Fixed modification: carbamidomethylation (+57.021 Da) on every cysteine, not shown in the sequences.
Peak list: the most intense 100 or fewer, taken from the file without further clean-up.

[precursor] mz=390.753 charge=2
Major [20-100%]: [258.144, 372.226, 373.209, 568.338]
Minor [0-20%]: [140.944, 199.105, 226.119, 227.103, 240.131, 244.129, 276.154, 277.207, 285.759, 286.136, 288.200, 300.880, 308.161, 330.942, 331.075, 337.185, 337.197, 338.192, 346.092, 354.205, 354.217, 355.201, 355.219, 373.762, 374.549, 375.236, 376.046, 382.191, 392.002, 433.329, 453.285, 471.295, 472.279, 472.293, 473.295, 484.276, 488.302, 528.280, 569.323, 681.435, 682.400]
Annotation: 372.226 y3 +PQK; 471.295 y4 +V; 568.338 y5 +P; 681.435 y6 +L; 258.144 y2-NH3; 354.217 y3-H2O; 355.201 y3-NH3; 453.285 y4-H2O; 355.219 y3-H2O isotope
Possible peptides:
1. VLPVPQK [very strong, 98%]
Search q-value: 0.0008; Taxon: Bos taurus; Observed mass: 779.491 Da; Stretches of unproven order: P5-K7

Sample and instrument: In terms of species, the sample is from Brucella abortus. Recorded for this sample: material: cell lysate; extract: Strep-tag affinity pull-down of MpcA (MagStrep XT beads). Peptides were produced with trypsin as the protease. MS instrument: timsTOF Pro.